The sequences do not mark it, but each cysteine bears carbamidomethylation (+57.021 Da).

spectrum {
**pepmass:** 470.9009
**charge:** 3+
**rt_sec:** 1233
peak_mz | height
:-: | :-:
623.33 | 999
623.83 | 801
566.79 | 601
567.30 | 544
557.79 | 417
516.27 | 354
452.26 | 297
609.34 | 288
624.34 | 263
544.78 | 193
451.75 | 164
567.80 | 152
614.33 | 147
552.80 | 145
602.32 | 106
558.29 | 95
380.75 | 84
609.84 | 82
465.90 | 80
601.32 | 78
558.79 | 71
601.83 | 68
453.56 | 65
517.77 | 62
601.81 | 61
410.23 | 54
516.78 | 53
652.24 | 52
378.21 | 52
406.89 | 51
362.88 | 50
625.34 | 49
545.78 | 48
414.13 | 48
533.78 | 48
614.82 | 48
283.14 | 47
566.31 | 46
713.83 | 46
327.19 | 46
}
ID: RRGSSGSVDETLF
Estimated confidence: 0.99
Calculated mass: 1409.6899 Da | Explained intensity: 40% | Bonds covered: 5 of 12 | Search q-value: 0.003 | Protein: Reticulon-4 (RTN4, Q9NQC3) | Position in protein: 178-190 | Organism: Homo sapiens | Termini: one end was not made by the enzyme | Residues whose order the peaks leave open: R1-G6, S7-D9
Peak identities: 451.75: b9++ | 516.27: b10++ | 557.79: b11-H2O++ | 566.79: b11++ | 601.32: b6 | 614.33: b12-H2O++ | 623.33: b12++

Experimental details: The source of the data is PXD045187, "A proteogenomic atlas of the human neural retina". The sample was prepared from Homo sapiens. The protease here was chymotrypsin. Which instrument? timsTOF Pro 2. MS2 resolution: low (0.5 m/z tolerance).